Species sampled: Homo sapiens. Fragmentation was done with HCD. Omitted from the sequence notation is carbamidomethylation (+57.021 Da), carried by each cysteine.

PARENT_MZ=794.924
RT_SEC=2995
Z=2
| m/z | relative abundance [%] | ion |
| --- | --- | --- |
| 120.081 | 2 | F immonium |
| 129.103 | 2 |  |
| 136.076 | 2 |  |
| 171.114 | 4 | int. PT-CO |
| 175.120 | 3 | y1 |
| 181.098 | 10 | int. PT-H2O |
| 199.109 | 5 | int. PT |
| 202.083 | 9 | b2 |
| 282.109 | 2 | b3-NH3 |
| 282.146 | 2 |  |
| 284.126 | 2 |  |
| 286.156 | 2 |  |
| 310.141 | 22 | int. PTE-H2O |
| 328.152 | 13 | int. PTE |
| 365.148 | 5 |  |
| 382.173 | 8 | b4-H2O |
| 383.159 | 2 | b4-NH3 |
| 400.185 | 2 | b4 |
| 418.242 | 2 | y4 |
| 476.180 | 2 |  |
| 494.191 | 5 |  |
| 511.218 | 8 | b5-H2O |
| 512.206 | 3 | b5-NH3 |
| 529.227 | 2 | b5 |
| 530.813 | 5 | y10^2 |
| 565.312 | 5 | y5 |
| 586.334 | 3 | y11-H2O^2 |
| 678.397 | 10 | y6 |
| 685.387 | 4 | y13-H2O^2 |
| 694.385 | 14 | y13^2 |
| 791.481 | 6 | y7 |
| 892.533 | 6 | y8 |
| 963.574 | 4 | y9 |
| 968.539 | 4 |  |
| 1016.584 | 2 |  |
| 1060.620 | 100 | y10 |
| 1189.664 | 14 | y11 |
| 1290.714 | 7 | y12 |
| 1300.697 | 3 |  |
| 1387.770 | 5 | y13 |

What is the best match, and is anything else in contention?
  SNPTEPATIIFTAAR	0.99